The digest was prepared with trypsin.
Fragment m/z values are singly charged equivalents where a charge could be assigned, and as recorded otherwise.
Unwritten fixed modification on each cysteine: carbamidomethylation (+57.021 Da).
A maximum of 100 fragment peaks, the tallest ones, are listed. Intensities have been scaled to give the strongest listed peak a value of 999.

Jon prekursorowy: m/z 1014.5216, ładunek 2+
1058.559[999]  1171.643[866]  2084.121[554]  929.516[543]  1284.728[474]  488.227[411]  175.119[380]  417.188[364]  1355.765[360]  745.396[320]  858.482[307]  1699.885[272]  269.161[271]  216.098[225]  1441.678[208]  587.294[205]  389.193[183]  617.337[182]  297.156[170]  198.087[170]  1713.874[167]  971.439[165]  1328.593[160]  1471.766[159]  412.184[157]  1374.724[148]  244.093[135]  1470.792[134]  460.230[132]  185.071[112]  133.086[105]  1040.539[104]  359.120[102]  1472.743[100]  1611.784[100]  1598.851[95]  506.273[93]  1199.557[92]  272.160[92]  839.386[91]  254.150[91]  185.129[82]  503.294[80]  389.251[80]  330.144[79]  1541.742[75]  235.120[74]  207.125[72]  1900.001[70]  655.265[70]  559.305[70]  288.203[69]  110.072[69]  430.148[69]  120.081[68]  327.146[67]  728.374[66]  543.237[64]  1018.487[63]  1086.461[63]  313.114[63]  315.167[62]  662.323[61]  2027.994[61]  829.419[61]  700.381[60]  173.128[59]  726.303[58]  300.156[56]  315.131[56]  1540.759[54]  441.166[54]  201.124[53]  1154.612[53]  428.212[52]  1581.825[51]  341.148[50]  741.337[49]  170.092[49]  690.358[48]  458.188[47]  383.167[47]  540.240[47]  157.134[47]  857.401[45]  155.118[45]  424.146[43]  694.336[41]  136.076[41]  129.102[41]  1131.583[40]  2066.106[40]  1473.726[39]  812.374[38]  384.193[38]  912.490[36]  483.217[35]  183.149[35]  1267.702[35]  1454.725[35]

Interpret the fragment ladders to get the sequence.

The neutral mass is 2027.029 Da for the 2+ precursor at m/z 1014.5216.

From the C-terminus, the y series, with water plus one proton (19.018) as its origin:
y1 175.119: +156.101 = R
y2 288.203: +113.084 = L/I
y3 389.251: +101.048 = T
y4 503.294: +114.043 = N
y5 617.337: +114.043 = N
y6 745.396: +128.059 = Q
y7 858.482: +113.086 = L/I
y8 929.516: +71.034 = A
y9 1058.559: +129.043 = E
y10 1171.643: +113.084 = L/I
y11 1284.728: +113.085 = L/I
y12 1355.765: +71.037 = A
y13 1470.792: +115.027 = D
y14 1598.851: +128.059 = Q
y15 1713.874: +115.023 = D
What is left from the last y ion to MH+: 314.16 = a gap, perhaps K + W

b series read N-terminus first; origin at a proton (1.007):
b? 216.098: +215.091 = a gap, perhaps N + T, or Q + S
b? 315.167: +99.069 = V
b? 857.401: +542.234 = a stretch of undetermined residues

Reading, N- to C-terminus: <gap 215.091>VDQDALLEALQNNTLR (unresolved stretches are given as masses). Any L could be I.

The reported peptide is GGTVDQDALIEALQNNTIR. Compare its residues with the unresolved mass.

GGT accounts for the 215.091 gap (calc. 215.091).
Whole peptide: calculated 2027.028 Da, measured 2027.029.

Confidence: 0.99
Ion assignments:
* 157.134 = internal AL-CO
* 173.128 = internal TV-CO
* 175.119 = y1
* 185.129 = internal AL
* 198.087 = b3-H2O
* 201.124 = internal TV
* 216.098 = b3
* 244.093 = internal DQ
* 288.203 = y2
* 297.156 = b4-H2O
* 300.156 = internal DAL
* 315.131 = internal QDA
* 315.167 = b4
* 359.120 = internal DQD
* 389.251 = y3
* 412.184 = b5-H2O
* 428.212 = internal QDAL
* 458.188 = internal VDQD
* 503.294 = y4
* 540.240 = b6-H2O
* 617.337 = y5
* 655.265 = b7-H2O
* 726.303 = b8-H2O
* 728.374 = y6-NH3
* 745.396 = y6
* 839.386 = b9-H2O
* 857.401 = b9
* 858.482 = y7
* 912.490 = y8-NH3
* 929.516 = y8
* 1040.539 = y9-H2O
* 1058.559 = y9
* 1154.612 = y10-NH3
* 1171.643 = y10
* 1267.702 = y11-NH3
* 1284.728 = y11
* 1355.765 = y12
* 1470.792 = y13
* 1581.825 = y14-NH3
* 1598.851 = y14
* 1713.874 = y15